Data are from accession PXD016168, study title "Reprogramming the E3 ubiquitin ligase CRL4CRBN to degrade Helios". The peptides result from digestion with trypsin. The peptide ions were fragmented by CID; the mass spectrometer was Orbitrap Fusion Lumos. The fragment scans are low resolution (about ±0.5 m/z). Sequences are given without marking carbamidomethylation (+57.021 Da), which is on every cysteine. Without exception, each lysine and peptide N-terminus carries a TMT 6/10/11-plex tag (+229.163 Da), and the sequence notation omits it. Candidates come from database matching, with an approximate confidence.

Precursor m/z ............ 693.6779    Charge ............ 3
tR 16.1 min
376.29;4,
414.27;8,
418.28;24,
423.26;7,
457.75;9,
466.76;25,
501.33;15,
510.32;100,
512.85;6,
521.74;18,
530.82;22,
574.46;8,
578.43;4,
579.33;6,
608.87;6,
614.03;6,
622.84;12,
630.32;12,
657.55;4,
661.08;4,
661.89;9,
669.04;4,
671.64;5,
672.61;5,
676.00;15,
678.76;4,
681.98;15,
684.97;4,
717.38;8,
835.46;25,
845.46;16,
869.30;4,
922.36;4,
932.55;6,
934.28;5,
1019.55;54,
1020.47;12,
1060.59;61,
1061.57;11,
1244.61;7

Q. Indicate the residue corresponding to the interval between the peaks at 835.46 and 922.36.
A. The spacing comes out at 86.90. That corresponds to serine (S), residue mass 87.03.

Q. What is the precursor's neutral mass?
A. (m/z − 1.00728) × 3 = 2078.012 Da.

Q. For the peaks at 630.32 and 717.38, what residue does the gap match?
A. The spacing comes out at 87.06. That corresponds to serine (S), residue mass 87.03.

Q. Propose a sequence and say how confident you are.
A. QGGSASQSQPSPCDSK, 0.99

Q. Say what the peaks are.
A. [(510.32, "y7++"), (1060.59, "b9+"), (1019.55, "y7+"), (466.76, "b8++"), (835.46, "y5+"), (418.28, "y5++"), (530.82, "b9++"), (521.74, "b9-H2O++"), (845.46, "b7+"), (681.98, "y10++"), (622.84, "b11++"), (630.32, "b5+"), (1020.47, "y7+ isotope"), (1061.57, "b9+ isotope"), (457.75, "b8-H2O++"), (574.46, "y8++"), (717.38, "b6+"), (1244.61, "b11+"), (423.26, "b7++"), (579.33, "b10++"), (932.55, "b8+"), (614.03, "b11-H2O++"), (608.87, "y9-H2O++"), (671.64, "b12++"), (376.29, "y1+"), (922.36, "y6+"), (578.43, "y3+")]

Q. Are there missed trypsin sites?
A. Missed cleavages: none.

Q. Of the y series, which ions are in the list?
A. y1, y3, y5, y6, y7, y8 and y10.

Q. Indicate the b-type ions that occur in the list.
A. b5, b6, b7, b8, b9, b10, b11 and b12.

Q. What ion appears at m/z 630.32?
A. That's b5+ at m/z 630.32, in other words the first 5 residues (QGGSA), charge 1+.